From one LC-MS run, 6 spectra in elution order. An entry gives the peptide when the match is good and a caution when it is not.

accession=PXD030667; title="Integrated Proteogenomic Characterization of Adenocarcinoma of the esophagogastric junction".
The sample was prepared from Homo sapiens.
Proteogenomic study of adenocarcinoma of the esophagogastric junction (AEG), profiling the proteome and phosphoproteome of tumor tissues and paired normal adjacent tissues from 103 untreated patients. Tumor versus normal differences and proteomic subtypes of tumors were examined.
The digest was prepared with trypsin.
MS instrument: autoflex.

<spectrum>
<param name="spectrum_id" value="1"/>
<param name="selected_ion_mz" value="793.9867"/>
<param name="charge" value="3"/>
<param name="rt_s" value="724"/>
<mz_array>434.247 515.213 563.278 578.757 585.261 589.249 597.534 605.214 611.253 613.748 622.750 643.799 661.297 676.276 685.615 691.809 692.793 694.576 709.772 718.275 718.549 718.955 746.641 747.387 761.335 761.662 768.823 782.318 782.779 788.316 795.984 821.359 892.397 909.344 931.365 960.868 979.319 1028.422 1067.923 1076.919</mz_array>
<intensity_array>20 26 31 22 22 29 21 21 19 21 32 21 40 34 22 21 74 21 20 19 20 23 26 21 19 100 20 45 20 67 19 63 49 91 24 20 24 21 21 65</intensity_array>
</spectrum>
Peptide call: LNPHRES[+79.9663]DGASDEAEESGSQGK
Certainty: tentative
Other possibilities: LNPHRESDGAS[+79.9663]DEAEESGSQGK, tentative
Positional isomers that this scan does not fully resolve.
Peak assignments, assuming the first:
b8++ 515.21
y6+ 563.28
b11-H2O++ 613.75
b11++ 622.75
y14++ 676.28
b6+ 747.39
precursor-H3PO4+++ 761.34
precursor-NH3+++ 788.32
y8+ 821.36
y9+ 892.40
b16++ 909.34
y20-H2O++ 1067.92
y20++ 1076.92

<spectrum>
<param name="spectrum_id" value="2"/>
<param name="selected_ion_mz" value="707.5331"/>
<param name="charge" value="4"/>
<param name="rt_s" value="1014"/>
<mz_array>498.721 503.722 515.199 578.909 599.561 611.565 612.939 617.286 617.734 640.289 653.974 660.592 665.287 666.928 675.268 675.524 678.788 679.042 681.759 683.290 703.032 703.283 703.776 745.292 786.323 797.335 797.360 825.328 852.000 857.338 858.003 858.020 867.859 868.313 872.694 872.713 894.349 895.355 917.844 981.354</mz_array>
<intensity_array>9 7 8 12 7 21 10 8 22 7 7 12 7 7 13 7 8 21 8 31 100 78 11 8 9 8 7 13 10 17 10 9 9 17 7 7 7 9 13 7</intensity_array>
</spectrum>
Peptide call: EKDENLHEPPSSDDMKSDDESS[+79.9663]QK
Certainty: doubtful
Other possibilities: EKDENLHEPPSSDDMKSDDES[+79.9663]SQK, doubtful; EKDENLHEPPSSDDMKS[+79.9663]DDESSQK, doubtful
Positional isomers that this scan does not fully resolve.
Peak assignments, assuming the first:
y16+++ 611.57
y10++ 617.73
y23++++ 675.27
y23++++ isotope 675.52
precursor-H2O++++ 703.03
precursor-NH3++++ 703.28
b14++ 797.34
y22+++ 857.34
y16-H3PO4++ 867.86
y15++ 868.31
b23+++ 894.35
y17++ 981.35

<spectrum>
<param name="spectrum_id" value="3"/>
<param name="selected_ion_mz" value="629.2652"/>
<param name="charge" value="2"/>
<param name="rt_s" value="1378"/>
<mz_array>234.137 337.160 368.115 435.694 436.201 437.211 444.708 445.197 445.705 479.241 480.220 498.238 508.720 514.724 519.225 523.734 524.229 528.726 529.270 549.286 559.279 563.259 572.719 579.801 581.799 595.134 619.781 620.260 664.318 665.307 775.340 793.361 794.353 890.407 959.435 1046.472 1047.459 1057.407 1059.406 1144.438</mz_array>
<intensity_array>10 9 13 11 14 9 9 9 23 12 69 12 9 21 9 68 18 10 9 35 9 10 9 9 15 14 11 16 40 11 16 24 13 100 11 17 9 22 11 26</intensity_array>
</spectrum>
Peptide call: ISS[+79.9663]PEDISDSK
Certainty: confident
Elemental formula: C48H81N12O25P
Peak assignments:
b3+ 368.12
y4+ 436.20
y8++ 445.71
y9-H3PO4++ 480.22
y10-H3PO4++ 523.73
y5+ 549.29
y10++ 572.72
precursor-H2O++ 620.26
y6+ 664.32
y7-H2O+ 775.34
y7+ 793.36
y8+ 890.41
y9-H3PO4+ 959.44
y10-H3PO4+ 1046.47
y9+ 1057.41
y10+ 1144.44

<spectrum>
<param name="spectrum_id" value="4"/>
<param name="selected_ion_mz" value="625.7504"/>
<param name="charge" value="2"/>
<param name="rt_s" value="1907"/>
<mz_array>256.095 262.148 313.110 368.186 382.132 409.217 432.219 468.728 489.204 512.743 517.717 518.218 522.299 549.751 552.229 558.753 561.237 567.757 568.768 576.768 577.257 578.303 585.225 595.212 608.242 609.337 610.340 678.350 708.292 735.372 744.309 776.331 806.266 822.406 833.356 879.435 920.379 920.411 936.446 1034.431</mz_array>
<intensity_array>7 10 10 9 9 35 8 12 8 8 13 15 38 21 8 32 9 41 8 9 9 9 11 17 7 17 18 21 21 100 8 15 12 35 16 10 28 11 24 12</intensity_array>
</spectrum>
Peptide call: ESGGSGS[+79.9663]SLFSR
Certainty: fairly confident
Elemental formula: C47H76N15O23P
Peak assignments:
b3-H2O+ 256.10
y2+ 262.15
b4-H2O+ 313.11
y7-H3PO4++ 368.19
y3+ 409.22
y10-H3PO4++ 468.73
y9++ 489.20
y10++ 517.72
y10++ isotope 518.22
y4+ 522.30
y11-H2O++ 552.23
y11++ 561.24
precursor-H3PO4++ 576.77
y5+ 609.34
y6-H3PO4+ 678.35
y7-H3PO4+ 735.37
b9-H3PO4+ 744.31
y6+ 776.33
y8-H3PO4+ 822.41
y7+ 833.36
y9-H3PO4+ 879.44
y8+ 920.38
y10-H3PO4+ 936.45
y10+ 1034.43

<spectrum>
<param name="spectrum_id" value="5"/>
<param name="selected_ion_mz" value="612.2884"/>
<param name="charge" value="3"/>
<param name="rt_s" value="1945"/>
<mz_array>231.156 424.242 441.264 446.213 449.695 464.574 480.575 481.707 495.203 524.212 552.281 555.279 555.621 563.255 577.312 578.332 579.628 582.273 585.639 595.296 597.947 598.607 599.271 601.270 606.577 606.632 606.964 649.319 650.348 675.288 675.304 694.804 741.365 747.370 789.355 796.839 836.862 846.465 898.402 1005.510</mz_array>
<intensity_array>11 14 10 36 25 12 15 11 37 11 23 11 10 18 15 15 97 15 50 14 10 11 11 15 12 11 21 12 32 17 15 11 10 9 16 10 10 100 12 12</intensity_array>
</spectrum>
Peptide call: TRS[+79.9663]LHGPC[+57.0215]PVTTFGPK
Certainty: leaning
Other possibilities: T[+79.9663]RSLHGPC[+57.0215]PVTTFGPK, doubtful
Positional isomers that this scan does not fully resolve.
Peak assignments, assuming the first:
b8-H3PO4++ 446.21
b8++ 495.20
y10++ 552.28
b5-H3PO4+ 577.31
precursor-H3PO4+++ 579.63
y12++ 649.32
y6+ 650.35
b5+ 675.30
b14-H3PO4++ 747.37
y14++ 789.36
y8+ 846.47

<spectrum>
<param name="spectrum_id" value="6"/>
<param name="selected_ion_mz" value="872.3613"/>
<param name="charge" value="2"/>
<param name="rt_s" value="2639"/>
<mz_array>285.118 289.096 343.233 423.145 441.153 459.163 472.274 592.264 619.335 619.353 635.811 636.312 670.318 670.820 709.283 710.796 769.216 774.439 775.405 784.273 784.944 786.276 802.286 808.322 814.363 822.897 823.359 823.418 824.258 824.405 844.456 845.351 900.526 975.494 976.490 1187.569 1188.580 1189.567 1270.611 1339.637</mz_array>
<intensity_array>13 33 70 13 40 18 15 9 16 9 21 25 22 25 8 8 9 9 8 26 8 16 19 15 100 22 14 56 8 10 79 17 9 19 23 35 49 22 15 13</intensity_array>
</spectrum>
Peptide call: GAC[+57.0215]ST[+79.9663]PDMPQFEPVK
Certainty: confident
Elemental formula: C71H111N18O27PS2
Peak assignments:
b3+ 289.10
y3+ 343.23
b5-H3PO4+ 459.16
y4+ 472.27
y5+ 619.35
y11-H3PO4++ 635.81
y11-H3PO4++ isotope 636.31
b7+ 769.22
b8-H3PO4+ 802.29
y13++ 808.32
precursor-H3PO4++ 823.36
y7+ 844.46
y8+ 975.49
y8+ isotope 976.49
y10+ 1187.57
y10+ isotope 1188.58
y11-H3PO4+ 1270.61